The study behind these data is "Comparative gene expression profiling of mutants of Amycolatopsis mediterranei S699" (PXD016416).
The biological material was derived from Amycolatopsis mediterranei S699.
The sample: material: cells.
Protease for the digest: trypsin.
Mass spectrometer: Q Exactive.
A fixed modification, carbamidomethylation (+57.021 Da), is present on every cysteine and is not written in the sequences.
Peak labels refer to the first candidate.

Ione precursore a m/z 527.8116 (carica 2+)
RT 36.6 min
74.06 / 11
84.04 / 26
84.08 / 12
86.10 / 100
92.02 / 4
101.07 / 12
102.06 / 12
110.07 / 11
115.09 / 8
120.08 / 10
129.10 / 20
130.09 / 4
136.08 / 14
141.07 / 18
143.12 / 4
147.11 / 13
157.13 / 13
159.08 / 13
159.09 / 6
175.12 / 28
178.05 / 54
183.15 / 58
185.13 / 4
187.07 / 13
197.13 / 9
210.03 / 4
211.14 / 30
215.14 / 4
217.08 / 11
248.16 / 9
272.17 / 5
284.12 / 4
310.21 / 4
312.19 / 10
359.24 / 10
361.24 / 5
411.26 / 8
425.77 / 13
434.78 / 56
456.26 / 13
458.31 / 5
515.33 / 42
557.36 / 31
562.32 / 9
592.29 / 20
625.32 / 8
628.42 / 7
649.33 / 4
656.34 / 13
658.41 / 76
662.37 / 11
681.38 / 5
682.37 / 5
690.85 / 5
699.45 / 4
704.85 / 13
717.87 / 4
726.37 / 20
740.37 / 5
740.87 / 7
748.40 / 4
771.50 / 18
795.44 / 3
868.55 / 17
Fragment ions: y1 = 147.11, y2 = 248.16, y3 = 361.24, y5 = 557.36, y6 = 658.41, y7 = 771.50, y8 = 868.55, y8^2 = 434.78, b2 = 187.07, b3 = 284.12, y1-H2O = 129.10, y1-NH3 = 130.09, y8-H2O^2 = 425.77, a2 = 159.08, internal-PVL = 310.21, internal-PIT = 312.19, internal-ITPV = 411.26, Imm-T = 74.06, Imm-K-NH3 = 84.08, Imm-L/I = 86.10
Assignment: ADPITPVLTK
Conf.: near certain
Other possibilities: none in contention
Formula: C48H83N11O15
Error: +1.5 ppm
Backbone bonds with an ion: 7 of 9
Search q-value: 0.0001
Species: Amycolatopsis mediterranei
Observed mass: 1053.609 Da
Probable co-eluting peptide: LRADAEQAGRDPQALGVALR (4+), giving y1 = 175.12, y3 = 359.24, b4 = 456.26, y4 = 458.31, y5 = 515.33, b6 = 656.34, y7 = 699.45